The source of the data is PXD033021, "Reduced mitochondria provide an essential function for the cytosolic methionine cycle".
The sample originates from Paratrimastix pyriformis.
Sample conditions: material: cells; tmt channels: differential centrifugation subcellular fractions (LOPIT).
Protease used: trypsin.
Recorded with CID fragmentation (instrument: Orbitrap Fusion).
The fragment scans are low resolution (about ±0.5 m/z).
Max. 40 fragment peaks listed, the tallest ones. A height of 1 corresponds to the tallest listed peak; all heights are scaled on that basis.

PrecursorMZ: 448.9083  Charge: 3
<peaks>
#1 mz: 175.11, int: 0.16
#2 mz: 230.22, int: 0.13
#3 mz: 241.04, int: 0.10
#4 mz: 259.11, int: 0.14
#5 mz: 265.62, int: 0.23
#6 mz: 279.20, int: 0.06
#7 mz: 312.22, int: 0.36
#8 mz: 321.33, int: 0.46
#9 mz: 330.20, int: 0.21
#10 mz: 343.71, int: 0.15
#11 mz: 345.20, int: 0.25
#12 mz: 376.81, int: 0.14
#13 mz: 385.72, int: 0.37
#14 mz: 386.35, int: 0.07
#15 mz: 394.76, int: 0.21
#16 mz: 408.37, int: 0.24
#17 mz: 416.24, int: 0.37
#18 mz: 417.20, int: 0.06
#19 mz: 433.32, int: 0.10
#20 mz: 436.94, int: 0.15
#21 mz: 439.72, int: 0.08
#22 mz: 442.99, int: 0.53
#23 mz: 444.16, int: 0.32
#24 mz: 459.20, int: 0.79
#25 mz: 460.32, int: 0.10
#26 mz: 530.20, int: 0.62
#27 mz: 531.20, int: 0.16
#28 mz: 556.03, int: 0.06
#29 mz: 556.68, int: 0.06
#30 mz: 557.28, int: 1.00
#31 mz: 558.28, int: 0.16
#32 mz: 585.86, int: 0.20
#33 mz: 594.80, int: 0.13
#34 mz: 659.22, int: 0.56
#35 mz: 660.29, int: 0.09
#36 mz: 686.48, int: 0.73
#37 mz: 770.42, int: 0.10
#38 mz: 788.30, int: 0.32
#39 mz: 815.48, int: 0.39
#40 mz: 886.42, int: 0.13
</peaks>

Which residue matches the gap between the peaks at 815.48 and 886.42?
Taking the difference yields 70.94, in agreement with alanine (A), residue mass 71.04.

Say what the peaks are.
175.11: y1 +R
312.22: y2 +H
459.20: y3 +F
230.22: y3^2+
530.20: y4 +A
265.62: y4^2+
659.22: y5 +E
330.20: y5^2+
788.30: y6 +E
394.76: y6^2+
345.20: b1 +[TMT6plex]-D
557.28: b3 +VI
279.20: b3^2+
686.48: b4 +E
343.71: b4^2+
815.48: b5 +E
408.37: b5^2+
886.42: b6 +A
585.86: b8^2+ +FH
416.24: a2
442.99: prec-18^3+
460.32: y3 isotope
531.20: y4 isotope
558.28: b3 isotope
660.29: y5 isotope

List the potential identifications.
[TMT6plex]-DVIEEAFHR
Confidence: firm
Also possible: n/a

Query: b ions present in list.
b1, b3, b4, b5, b6 and b8.